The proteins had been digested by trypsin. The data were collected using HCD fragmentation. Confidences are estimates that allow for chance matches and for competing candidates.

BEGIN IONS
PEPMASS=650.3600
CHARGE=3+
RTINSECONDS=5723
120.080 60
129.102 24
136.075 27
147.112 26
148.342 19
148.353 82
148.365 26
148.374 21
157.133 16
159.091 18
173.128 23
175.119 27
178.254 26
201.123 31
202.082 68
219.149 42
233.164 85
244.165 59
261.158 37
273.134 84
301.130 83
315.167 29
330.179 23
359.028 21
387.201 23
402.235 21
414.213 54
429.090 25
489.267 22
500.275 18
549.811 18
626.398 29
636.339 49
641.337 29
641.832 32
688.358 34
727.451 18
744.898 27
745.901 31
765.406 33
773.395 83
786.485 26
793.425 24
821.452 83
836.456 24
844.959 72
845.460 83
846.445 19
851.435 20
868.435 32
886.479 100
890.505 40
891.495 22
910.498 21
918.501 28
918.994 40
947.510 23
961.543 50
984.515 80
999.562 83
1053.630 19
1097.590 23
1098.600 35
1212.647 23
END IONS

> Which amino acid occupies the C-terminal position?
Arginine (R)

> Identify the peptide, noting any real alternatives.
  IFSIIYNHAYTPQLIR (high, 99%)

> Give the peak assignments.
y1 +R = 175.119; y5 = 626.398; y6 +T = 727.451; y7 +Y = 890.505; y8 +A = 961.543; y9 +H = 1098.600; y9²⁺ = 549.811; y10 +N = 1212.647; y11²⁺ +Y = 688.358; y12²⁺ +I = 744.898; y14²⁺ +SI = 844.959; y15²⁺ +F = 918.501; b2 +IF = 261.158; y14-NH3²⁺ = 836.456; b3-H2O = 330.179; a2 = 233.164; imm. F = 120.080; imm. Y = 136.075; y14²⁺ 13C = 845.460
Likely interfering peptide: SNLYSEFAVIR, charge 2, m/z 649.84; its peaks: b2 = 202.082; b3 = 315.167; y7 = 821.452; y8 = 984.515; y9 = 1097.590